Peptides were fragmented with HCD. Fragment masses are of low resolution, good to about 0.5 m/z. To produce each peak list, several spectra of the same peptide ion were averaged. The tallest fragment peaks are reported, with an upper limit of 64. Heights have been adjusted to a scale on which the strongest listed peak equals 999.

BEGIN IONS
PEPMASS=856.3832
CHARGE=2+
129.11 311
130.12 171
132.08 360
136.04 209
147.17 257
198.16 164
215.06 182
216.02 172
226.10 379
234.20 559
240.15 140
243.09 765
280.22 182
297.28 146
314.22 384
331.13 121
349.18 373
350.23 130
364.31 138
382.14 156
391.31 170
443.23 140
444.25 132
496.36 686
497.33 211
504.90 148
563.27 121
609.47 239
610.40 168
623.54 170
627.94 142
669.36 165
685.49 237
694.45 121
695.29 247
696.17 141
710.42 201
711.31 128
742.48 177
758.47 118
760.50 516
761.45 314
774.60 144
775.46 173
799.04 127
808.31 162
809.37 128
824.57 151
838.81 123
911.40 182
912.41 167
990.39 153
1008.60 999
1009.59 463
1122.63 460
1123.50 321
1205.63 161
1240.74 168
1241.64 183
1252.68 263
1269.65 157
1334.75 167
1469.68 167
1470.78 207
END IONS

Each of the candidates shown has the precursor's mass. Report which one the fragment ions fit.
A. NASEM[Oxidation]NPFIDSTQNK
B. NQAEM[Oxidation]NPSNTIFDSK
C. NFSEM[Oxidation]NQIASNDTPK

Answer: B
b and y ions matched: 3 for A, 17 for B and 4 for C.

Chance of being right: 0.99
Assigned peaks:
- y9, 1008.60
- b2, 243.09
- y4, 496.36
- y2, 234.20
- y9 13C, 1009.59
- y10, 1122.63
- b3, 314.22
- b2-NH3, 226.10
- y3, 349.18
- y10 13C, 1123.50
- y1-H2O, 129.11
- y1, 147.17
- y5, 609.47
- y4 13C, 497.33
- y6, 710.42
- y8, 911.40
- a2, 215.06
- y13, 1469.68
- y11, 1269.65
- y7, 824.57
- y9++, 504.90
- b3-NH3, 297.28
- b4, 443.23
- y3 13C, 350.23
- y3-H2O, 331.13